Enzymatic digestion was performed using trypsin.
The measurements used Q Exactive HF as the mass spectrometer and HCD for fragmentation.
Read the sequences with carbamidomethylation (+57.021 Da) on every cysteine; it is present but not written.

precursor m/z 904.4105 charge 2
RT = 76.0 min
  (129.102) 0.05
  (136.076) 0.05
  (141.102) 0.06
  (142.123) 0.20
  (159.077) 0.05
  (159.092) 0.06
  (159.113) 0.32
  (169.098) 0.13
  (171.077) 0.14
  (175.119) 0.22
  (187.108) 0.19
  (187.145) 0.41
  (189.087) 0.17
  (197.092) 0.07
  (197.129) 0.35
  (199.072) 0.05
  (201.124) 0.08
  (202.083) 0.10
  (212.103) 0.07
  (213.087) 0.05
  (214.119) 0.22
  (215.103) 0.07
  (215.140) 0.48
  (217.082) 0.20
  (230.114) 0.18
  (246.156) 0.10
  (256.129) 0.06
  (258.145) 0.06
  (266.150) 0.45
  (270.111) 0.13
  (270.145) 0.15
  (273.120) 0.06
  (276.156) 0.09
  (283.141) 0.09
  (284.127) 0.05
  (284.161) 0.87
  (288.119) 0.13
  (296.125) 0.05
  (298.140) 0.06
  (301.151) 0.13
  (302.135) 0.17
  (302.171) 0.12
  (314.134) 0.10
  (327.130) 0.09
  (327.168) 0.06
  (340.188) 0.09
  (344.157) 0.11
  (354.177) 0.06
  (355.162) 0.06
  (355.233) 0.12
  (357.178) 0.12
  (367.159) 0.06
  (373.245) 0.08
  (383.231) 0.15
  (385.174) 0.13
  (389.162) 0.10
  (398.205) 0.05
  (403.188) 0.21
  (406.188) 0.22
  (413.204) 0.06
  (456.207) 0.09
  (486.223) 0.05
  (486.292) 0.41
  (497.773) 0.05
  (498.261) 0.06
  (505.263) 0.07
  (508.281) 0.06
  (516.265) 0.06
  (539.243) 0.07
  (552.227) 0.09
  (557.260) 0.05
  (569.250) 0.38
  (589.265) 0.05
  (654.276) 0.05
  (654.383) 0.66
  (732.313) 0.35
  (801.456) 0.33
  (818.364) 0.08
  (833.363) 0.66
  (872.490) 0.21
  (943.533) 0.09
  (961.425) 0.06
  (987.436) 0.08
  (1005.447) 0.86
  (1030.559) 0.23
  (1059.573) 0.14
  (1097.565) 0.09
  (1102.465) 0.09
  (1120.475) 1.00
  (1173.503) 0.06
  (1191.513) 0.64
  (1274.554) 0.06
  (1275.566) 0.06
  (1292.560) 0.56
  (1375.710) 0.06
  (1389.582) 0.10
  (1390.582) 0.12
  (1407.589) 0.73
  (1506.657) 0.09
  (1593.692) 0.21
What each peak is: 136.076 immonium Y, 159.113 int(SV-CO), 169.098 int(SV-H2O), 171.077 int(TS-H2O), 175.119 y1, 187.108 int(SV), 187.145 a2, 189.087 int(TS), 197.129 b2-H2O, 199.072 int(DT-H2O), 215.103 int(VD), 215.140 b2, 217.082 int(DT), 246.156 y2, 270.111 int(DTA-H2O), 284.127 int(SVD-H2O), 284.161 b3-H2O, 288.119 int(DTA), 302.135 int(SVD), 302.171 b3, 383.231 b4-H2O, 389.162 y3-NH3, 406.188 y3, 498.261 b5-H2O, 516.265 b5, 552.227 y4-NH3, 569.250 y4, 732.313 y5, 833.363 y6, 987.436 y8-H2O, 1005.447 y8, 1102.465 y9-H2O, 1120.475 y9, 1173.503 y10-H2O, 1191.513 y10, 1274.554 y11-H2O, 1275.566 y11-H2O isotope, 1292.560 y11, 1389.582 y12-H2O, 1390.582 y12-H2O isotope, 1407.589 y12, 1506.657 y13, 1593.692 y14
Peptide: ITSVDTADTATYYCAR, probability 0.99
Chemical formula: C76H118N20O29S | Error: -1.6 ppm | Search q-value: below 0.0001 | Observed mass: 1806.806 Da